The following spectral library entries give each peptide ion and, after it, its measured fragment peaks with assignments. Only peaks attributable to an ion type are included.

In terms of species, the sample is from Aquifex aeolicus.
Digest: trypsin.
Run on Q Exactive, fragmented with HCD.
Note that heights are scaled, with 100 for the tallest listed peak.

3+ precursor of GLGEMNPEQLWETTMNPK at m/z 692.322
159.076 8 internal GE-CO
159.091 100 imm W
171.113 51 b2
187.071 45 internal GE
199.108 12 internal PE-CO
227.102 16 internal PE
228.134 11 b3
244.165 44 y2
246.090 9 internal MN
316.130 8 internal WE
341.182 14 y3-NH3
355.161 32 internal PEQ
357.175 9 b4
358.208 21 y3
468.244 10 internal PEQL
489.249 15 y4
585.232 11 b6-NH3
590.298 22 y5
602.260 14 b6
802.377 18 y7-H2O
820.385 72 y7
828.357 8 b8
956.410 24 b9
1006.464 50 y8
1051.482 9 b10-H2O
1052.476 13 b10-NH3
1069.499 25 b10
1119.553 13 y9
Posterior probability: 99%

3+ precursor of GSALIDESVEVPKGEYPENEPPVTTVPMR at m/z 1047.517
175.118 7 y1
198.087 25 b3-H2O
216.097 20 b3
226.154 11 internal PK
227.102 5 internal PE
301.187 19 a4
311.170 5 b4-H2O
329.182 42 b4
403.212 29 y3
412.222 5 internal PKGE
414.270 7 a5
442.264 11 b5
450.753 7 y8^2
470.187 13 internal PENE
499.278 88 y9^2
502.279 5 y4
575.282 24 internal PKGEY
603.327 8 y5
704.378 15 y6
733.873 10 y13^2
773.363 7 b8
854.427 6 b9-H2O
900.502 21 y8
997.550 100 y9
1001.485 6 b10
1012.479 6 y18-NH3^2
1021.007 48 y18^2
1070.539 16 y19^2
1082.544 6 b11-H2O
1100.557 7 b11
1126.039 5 y20-H2O^2
1126.582 20 y10
1135.061 10 y20^2
1135.556 17 y20^2 M+1
1184.593 9 y21^2
1228.130 12 y22^2
1240.636 14 y11
1292.630 8 y23^2
1293.132 16 y23^2 M+1
1341.642 5 y24-NH3^2
1350.148 27 y24^2
1406.701 14 y25^2
1466.720 31 y13
1511.756 5 b15
1629.779 6 y14
1630.791 7 y14 M+1
1674.812 8 b16
1815.846 7 y16
2040.999 14 y18
2143.980 9 b20
Posterior probability: 99%

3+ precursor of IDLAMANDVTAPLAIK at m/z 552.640
201.123 19 a2
229.118 25 b2
260.197 8 y2
271.189 11 y5^2
282.181 20 internal APL
300.155 19 internal DLA
301.114 12 internal AND
331.234 10 y3
342.202 16 b3
353.219 6 internal APLA
395.268 7 internal PLAI
413.238 15 b4
431.195 12 internal DLAM
432.151 12 internal MAND
541.371 54 y5
544.279 12 b5
612.408 24 y6
615.318 7 b6
713.455 100 y7
812.526 12 y8
844.387 17 b8
Posterior probability: 99%

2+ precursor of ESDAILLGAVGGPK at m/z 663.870
157.133 16 internal AI-CO
171.113 16 internal LG
185.128 15 internal AI
189.087 9 a2
199.071 8 b2-H2O
244.166 7 y2
274.104 6 internal SDA
284.197 9 internal LLG
300.155 18 internal DAI
301.188 13 y3
314.099 25 b3-H2O
332.107 19 b3
358.209 20 y4
385.134 32 b4-H2O
387.186 7 internal SDAI
403.147 34 b4
457.278 13 y5
488.237 11 a5
498.219 18 b5-H2O
516.232 15 b5
528.317 10 y6
585.337 83 y7
629.318 8 b6
698.420 64 y8
811.503 100 y9
924.594 26 y10
995.621 9 y11
1110.647 7 y12
Posterior probability: 99%